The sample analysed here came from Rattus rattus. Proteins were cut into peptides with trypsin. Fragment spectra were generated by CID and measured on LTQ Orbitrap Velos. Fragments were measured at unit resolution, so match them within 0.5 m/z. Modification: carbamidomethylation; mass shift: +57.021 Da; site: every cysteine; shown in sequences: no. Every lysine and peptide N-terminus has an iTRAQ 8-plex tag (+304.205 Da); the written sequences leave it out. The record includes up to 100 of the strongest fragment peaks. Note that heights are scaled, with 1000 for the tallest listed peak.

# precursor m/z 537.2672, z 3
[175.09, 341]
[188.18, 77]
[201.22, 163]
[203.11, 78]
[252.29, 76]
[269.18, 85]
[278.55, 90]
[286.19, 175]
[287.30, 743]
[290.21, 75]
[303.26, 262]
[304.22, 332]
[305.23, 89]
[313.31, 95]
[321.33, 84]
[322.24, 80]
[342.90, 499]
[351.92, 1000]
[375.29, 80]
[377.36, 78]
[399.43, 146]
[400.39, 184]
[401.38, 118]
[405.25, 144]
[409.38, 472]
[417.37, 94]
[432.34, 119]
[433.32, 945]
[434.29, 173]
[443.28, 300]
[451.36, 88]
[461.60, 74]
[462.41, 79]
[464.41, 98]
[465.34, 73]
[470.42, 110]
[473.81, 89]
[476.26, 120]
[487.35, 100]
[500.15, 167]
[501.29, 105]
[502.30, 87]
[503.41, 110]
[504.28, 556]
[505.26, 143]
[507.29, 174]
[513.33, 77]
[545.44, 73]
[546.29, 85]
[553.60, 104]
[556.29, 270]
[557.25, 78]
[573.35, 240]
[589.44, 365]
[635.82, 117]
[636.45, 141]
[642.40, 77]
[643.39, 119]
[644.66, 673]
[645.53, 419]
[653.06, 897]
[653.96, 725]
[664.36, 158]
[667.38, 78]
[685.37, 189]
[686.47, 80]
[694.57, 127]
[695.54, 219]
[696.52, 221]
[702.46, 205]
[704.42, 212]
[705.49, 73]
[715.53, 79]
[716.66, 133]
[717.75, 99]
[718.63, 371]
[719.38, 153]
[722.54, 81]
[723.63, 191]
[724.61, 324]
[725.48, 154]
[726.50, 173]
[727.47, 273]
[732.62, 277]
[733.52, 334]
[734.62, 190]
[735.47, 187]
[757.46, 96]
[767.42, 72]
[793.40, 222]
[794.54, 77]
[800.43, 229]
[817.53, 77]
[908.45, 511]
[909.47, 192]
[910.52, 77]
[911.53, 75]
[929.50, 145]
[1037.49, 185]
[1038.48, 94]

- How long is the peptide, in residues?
  Residues: 10.

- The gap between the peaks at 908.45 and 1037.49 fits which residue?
  The match is glutamate (E): gap 129.04, residue mass 129.04.

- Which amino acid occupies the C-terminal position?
  Arginine (R)

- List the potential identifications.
  QACEDELRER, 0.99

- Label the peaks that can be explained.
  175.09	y_1
286.19	y_2-H2O
287.30	y_4²⁺
304.22	y_2
351.92	y_5²⁺
405.25	a_1
409.38	y_6²⁺
433.32	b_1
434.29	b_1+i
443.28	y_3-NH3
473.81	y_7²⁺
487.35	b_2-NH3
504.28	b_2
505.26	b_2+i
556.29	y_4-NH3
557.25	y_4-NH3+i
573.35	y_4
589.44	y_9²⁺
636.45	a_3
664.36	b_3
702.46	y_5
718.63	b_9²⁺
793.40	b_4
794.54	b_4+i
800.43	y_6-NH3
817.53	y_6
908.45	b_5
909.47	b_5+i
1037.49	b_6
1038.48	b_6+i